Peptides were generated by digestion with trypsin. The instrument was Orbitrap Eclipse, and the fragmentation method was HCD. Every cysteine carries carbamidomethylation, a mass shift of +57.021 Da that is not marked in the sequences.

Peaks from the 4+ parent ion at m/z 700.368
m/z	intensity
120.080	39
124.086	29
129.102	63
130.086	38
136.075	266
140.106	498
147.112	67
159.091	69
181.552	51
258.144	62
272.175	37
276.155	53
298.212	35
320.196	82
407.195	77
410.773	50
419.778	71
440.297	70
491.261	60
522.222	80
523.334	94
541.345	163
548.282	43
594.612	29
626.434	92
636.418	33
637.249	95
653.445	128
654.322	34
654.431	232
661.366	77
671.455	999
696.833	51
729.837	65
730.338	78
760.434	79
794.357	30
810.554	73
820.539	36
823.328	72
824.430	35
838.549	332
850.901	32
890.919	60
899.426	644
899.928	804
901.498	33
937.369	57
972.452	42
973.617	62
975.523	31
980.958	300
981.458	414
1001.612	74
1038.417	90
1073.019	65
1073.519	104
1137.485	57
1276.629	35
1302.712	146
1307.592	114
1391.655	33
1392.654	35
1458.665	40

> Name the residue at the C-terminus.
K (lysine).

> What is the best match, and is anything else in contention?
RGILTLK(+56.03)YPIEHGIITNWDDMEK (0.90)

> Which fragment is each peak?
147.112,y(1)
276.155,y(2)
407.195,y(3)
522.222,y(4)
637.249,y(5)
823.328,y(6)
937.369,y(7)
1038.417,y(8)
1458.665,y(12)
729.837,y(12)^2
794.357,y(13)^2
850.901,y(14)^2
899.426,y(15)^2
980.958,y(16)^2
1073.019,y(17)^2
440.297,b(4)
541.345,b(5)
654.431,b(6)
838.549,b(7)
419.778,b(7)^2
1001.612,b(8)
129.102,y(1)-H2O
130.086,y(1)-NH3
258.144,y(2)-H2O
890.919,y(15)-NH3^2
972.452,y(16)-NH3^2
523.334,b(5)-H2O
636.418,b(6)-H2O
820.539,b(7)-H2O
410.773,b(7)-H2O^2
626.434,a(6)
810.554,a(7)
973.617,a(8)
298.212,int LK(+56.03)
136.075,imm(Y)
159.091,imm(W)
730.338,y(12)^2 iso1
899.928,y(15)^2 iso1
981.458,y(16)^2 iso1
1073.519,y(17)^2 iso1

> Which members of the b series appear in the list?
b4, b5, b6, b7 and b8.

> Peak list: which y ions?
y1, y2, y3, y4, y5, y6, y7, y8, y12, y13, y14, y15, y16 and y17.

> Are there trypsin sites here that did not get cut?
1, located after R1.